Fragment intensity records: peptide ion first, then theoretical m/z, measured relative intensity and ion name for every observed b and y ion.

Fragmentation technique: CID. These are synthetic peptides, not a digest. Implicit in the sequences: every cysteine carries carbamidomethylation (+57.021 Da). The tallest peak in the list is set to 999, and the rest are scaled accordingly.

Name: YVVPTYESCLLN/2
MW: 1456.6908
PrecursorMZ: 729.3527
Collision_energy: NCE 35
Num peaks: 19
246.145 33 y2+
263.139 124 b2+
359.229 25 y3+
362.207 284 b3+
459.260 10 b4+
519.260 41 y4+
560.308 40 b5+
606.292 357 y5+
723.371 9 b6+
735.334 17 y6+
852.414 298 b7+
898.398 86 y7+
939.446 63 b8+
999.445 13 y8+
1096.498 999 y9+
1099.476 70 b9+
1195.566 8 y10+
1212.561 341 b10+
1325.645 489 b11+

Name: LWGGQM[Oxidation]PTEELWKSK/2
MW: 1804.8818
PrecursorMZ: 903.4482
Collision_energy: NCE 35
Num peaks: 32
300.171 51 b2+
357.192 16 b3+
362.240 51 y3+
414.214 30 b4+
460.248 44 y7++
542.272 86 b5+
548.319 131 y4+
559.298 73 y9++
632.816 42 y10++
661.403 173 y5+
689.308 176 b6+
696.845 31 y11++
725.356 200 y12++
753.867 999 y13++
786.360 51 b7+
790.446 165 y6+
830.395 100 b14++
846.906 327 y14++
887.408 74 b8+
919.488 60 y7+
1016.451 99 b9+
1020.536 37 y8+
1117.589 694 y9+
1145.493 79 b10+
1258.577 70 b11+
1264.624 136 y10+
1392.683 10 y11+
1444.657 139 b12+
1449.704 30 y12+
1506.726 103 y13+
1572.752 68 b13+
1659.784 14 b14+

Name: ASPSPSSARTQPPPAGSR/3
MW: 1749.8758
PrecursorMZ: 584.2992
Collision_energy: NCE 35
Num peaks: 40
175.119 1 y1+
244.135 2 y5++
256.129 4 b3+
262.151 1 y2+
292.661 5 y6++
319.172 1 y3+
341.188 64 y7++
343.161 52 b4+
390.210 4 y4+
405.217 3 y8++
421.212 3 b9++
440.214 2 b5+
455.741 3 y9++
471.736 5 b10++
487.262 16 y5+
527.246 64 b6+
533.791 31 y10++
535.765 84 b11++
569.310 50 y11++
584.291 2 b12++
584.315 2 y6+
612.826 20 y12++
614.278 9 b7+
656.342 33 y13++
681.344 77 b14++
681.368 77 y7+
685.315 10 b8+
704.868 999 y14++
716.863 5 b15++
745.373 9 b16++
748.384 180 y15++
788.889 11 b17++
796.911 647 y16++
809.426 9 y8+
840.427 4 y17++
841.416 2 b9+
910.474 5 y9+
942.464 1 b10+
1070.522 22 b11+
1311.676 1 y13+

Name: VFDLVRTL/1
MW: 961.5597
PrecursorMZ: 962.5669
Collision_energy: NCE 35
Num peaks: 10
362.171 114 b3+
389.251 28 y3+
475.255 89 b4+
488.319 109 y4+
574.324 49 b5+
601.403 999 y5+
716.430 76 y6+
730.425 300 b6+
831.472 135 b7+
863.499 5 y7+

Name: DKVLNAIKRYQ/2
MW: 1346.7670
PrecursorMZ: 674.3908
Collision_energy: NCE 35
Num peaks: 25
244.129 97 b2+
310.140 92 y2+
321.184 11 b6++
343.198 200 b3+
354.214 16 y5++
446.754 85 y7++
456.282 168 b4+
466.241 488 y3+
503.296 244 y8++
519.825 89 b9++
552.830 734 y9++
570.325 79 b5+
594.336 547 y4+
601.356 380 b10++
616.877 999 y10++
641.362 149 b6+
707.420 441 y5+
754.446 169 b7+
778.457 548 y6+
882.541 125 b8+
892.500 885 y7+
1005.584 759 y8+
1038.642 125 b9+
1104.652 182 y9+
1201.705 109 b10+

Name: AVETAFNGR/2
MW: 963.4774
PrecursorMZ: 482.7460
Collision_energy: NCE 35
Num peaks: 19
171.113 206 b2+
175.119 6 y1+
232.140 55 y2+
282.648 9 y5++
300.155 105 b3+
333.172 3 y6++
346.183 165 y3+
397.693 399 y7++
401.203 140 b4+
447.227 28 y8++
472.240 497 b5+
493.252 999 y4+
564.289 230 y5+
619.309 97 b6+
665.337 443 y6+
733.352 30 b7+
790.373 7 b8+
794.379 587 y7+
893.448 1 y8+

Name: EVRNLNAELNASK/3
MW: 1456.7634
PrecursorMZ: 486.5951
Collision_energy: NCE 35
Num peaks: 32
147.113 8 y1+
210.116 3 y4++
229.118 13 b2+
234.145 51 y2+
250.135 1 b4++
266.658 63 y5++
305.182 53 y3+
306.677 34 b5++
331.179 70 y6++
363.698 78 b6++
366.698 260 y7++
385.219 30 b3+
399.217 119 b7++
419.225 328 y4+
423.719 160 y8++
463.738 118 b8++
480.261 98 y9++
499.262 20 b4+
520.280 32 b9++
532.309 999 y5+
537.283 1 y10++
577.302 6 b10++
612.346 50 b5+
615.333 125 y11++
656.336 18 b12++
661.352 482 y6+
726.389 38 b6+
732.389 449 y7+
797.426 14 b7+
846.432 76 y8+
926.469 9 b8+
1039.553 1 b9+

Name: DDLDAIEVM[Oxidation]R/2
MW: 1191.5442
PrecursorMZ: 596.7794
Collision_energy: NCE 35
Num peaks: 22
175.119 11 y1+
231.061 28 b2+
322.154 95 y2+
332.178 2 y5++
344.145 86 b3+
367.697 7 y6++
421.223 202 y3+
425.210 4 y7++
459.172 169 b4+
481.752 188 y8++
530.209 391 b5+
539.266 12 y9++
550.265 999 y4+
643.293 517 b6+
663.349 566 y5+
734.387 330 y6+
772.336 154 b7+
849.413 375 y7+
871.404 92 b8+
962.498 39 y8+
1018.440 60 b9+
1077.525 1 y9+